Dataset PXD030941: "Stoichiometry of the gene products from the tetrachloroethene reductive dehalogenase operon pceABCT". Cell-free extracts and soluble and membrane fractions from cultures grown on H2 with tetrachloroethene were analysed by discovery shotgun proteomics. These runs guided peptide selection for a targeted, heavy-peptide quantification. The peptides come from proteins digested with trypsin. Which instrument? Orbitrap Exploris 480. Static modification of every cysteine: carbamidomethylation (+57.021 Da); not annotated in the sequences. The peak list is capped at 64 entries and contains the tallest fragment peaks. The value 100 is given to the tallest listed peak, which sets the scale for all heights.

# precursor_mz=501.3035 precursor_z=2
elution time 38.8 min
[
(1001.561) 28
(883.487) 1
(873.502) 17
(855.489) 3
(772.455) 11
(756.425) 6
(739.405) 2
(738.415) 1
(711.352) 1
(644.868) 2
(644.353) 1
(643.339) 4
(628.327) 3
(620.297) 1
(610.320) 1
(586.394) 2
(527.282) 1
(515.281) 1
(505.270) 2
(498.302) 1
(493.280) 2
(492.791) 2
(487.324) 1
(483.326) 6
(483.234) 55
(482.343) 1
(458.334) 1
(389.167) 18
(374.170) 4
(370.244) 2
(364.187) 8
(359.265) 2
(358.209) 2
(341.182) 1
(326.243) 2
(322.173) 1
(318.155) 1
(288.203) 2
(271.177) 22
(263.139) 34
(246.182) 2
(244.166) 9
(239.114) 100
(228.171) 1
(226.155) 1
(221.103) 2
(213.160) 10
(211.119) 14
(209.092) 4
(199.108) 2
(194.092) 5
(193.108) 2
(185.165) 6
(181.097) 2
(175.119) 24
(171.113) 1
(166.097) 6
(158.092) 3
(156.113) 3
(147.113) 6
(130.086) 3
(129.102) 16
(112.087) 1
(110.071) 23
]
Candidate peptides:
#1 KTGEVQLVK, 0.90
Calculated monoisotopic mass: 1000.5917 Da; Bond coverage: 7 of 8
Marked peaks:
[
(1001.561) 28 "?"
(883.487) 1 "?"
(873.502) 17 "y8"
(855.489) 3 "b8"
(772.455) 11 "y7"
(756.425) 6 "b7"
(739.405) 2 "b7-NH3"
(738.415) 1 "b7-H2O"
(711.352) 1 "?"
(644.868) 2 "?"
(644.353) 1 "?"
(643.339) 4 "b6"
(628.327) 3 "?"
(620.297) 1 "?"
(610.320) 1 "?"
(586.394) 2 "y5"
(527.282) 1 "?"
(515.281) 1 "b5"
(505.270) 2 "?"
(498.302) 1 "?"
(493.280) 2 "?"
(492.791) 2 "parent-NH3^2+"
(487.324) 1 "y4"
(483.326) 6 "?"
(483.234) 55 "?"
(482.343) 1 "?"
(458.334) 1 "?"
(389.167) 18 "?"
(374.170) 4 "?"
(370.244) 2 "?"
(364.187) 8 "?"
(359.265) 2 "y3"
(358.209) 2 "?"
(341.182) 1 "?"
(326.243) 2 "?"
(322.173) 1 "b6^2+"
(318.155) 1 "?"
(288.203) 2 "?"
(271.177) 22 "?"
(263.139) 34 "?"
(246.182) 2 "y2"
(244.166) 9 "y4^2+"
(239.114) 100 "?"
(228.171) 1 "y2-H2O"
(226.155) 1 "?"
(221.103) 2 "?"
(213.160) 10 "?"
(211.119) 14 "?"
(209.092) 4 "?"
(199.108) 2 "?"
(194.092) 5 "?"
(193.108) 2 "?"
(185.165) 6 "?"
(181.097) 2 "?"
(175.119) 24 "?"
(171.113) 1 "?"
(166.097) 6 "?"
(158.092) 3 "?"
(156.113) 3 "?"
(147.113) 6 "y1"
(130.086) 3 "y1-NH3"
(129.102) 16 "y1-H2O"
(112.087) 1 "?"
(110.071) 23 "?"
]